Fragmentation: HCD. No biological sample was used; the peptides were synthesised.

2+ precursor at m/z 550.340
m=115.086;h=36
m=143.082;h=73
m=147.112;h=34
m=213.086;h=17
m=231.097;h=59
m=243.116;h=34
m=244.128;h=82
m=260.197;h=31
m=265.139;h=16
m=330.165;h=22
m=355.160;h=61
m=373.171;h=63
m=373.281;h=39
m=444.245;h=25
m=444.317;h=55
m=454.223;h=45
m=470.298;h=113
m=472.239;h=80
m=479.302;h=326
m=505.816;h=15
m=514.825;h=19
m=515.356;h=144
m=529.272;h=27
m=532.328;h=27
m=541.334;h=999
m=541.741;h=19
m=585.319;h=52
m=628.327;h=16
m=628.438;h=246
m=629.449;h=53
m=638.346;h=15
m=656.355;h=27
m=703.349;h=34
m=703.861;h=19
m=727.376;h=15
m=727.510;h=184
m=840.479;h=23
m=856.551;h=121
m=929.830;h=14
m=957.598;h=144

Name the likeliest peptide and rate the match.
1. AATEVLAALLK 99%

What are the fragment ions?
541.334	p-H2O^2
479.302	y9^2
628.438	y6
727.510	y7
957.598	y9
515.356	y5
856.551	y8
470.298	y9-H2O^2
244.128	b3
472.239	b5
143.082	b2
373.171	b4
355.160	b4-H2O
231.097	int TE
444.317	y4
585.319	b6
454.223	b5-H2O
373.281	y3
115.086	a2
147.112	y1
260.197	y2
656.355	b7
444.245	a5
840.479	b9
330.165	int TEV
514.825	y10^2
213.086	int TE-H2O
505.816	y10-H2O^2
638.346	b7-H2O

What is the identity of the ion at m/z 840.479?
It is b9 at m/z 840.479: the first 9 residues (AATEVLAAL), charge 1+.

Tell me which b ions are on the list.
b2, b3, b4, b5, b6, b7 and b9.